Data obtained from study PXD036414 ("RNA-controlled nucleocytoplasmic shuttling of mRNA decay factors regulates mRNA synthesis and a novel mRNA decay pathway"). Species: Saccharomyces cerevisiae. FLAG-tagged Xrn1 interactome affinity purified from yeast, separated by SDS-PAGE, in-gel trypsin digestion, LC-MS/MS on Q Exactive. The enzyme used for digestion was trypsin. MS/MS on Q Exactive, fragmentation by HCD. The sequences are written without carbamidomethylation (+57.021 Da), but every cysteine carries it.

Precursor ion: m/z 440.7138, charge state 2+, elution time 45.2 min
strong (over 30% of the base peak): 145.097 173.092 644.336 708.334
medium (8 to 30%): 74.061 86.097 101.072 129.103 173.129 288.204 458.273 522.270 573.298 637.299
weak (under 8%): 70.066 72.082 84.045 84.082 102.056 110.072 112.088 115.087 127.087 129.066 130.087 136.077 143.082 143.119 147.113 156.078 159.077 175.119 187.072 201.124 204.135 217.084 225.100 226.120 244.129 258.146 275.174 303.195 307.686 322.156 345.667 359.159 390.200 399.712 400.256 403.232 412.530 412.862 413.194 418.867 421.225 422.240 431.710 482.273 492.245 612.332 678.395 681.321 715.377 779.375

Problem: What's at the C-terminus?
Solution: That is arginine (R).

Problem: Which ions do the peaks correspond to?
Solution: 175.12 [y1 +R] | 322.16 [y2 +M[Oxidation]] | 421.23 [y3 +V] | 522.27 [y4 +T] | 637.30 [y5 +D] | 708.33 [y6 +A] | 779.38 [y7 +A] | 173.09 [b2 +TA] | 244.13 [b3 +A] | 359.16 [b4 +D] | 458.27 [y4-CH4SO] | 573.30 [y5-CH4SO] | 644.34 [y6-CH4SO] | 345.67 [y6-H2O^2] | 715.38 [y7-CH4SO] | 226.12 [b3-H2O] | 74.06 [a1] | 145.10 [a2] | 431.71 [parent-H2O^2] | 115.09 [internal AA-CO] | 143.08 [internal AA] | 159.08 [internal AD-CO] | 173.13 [internal TV-CO] | 187.07 [internal AD] | 201.12 [internal TV] | 217.08 [internal DT] | 72.08 [V immonium] | 112.09 [R-NH3 immonium]

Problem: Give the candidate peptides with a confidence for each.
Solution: TAADTVM[Oxidation]R [99%]

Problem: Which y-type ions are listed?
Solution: y1, y2, y3, y4, y5, y6 and y7.

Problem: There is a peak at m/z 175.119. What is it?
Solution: m/z 175.119 is assigned as y1, that is, the last residue (R), charge 1+.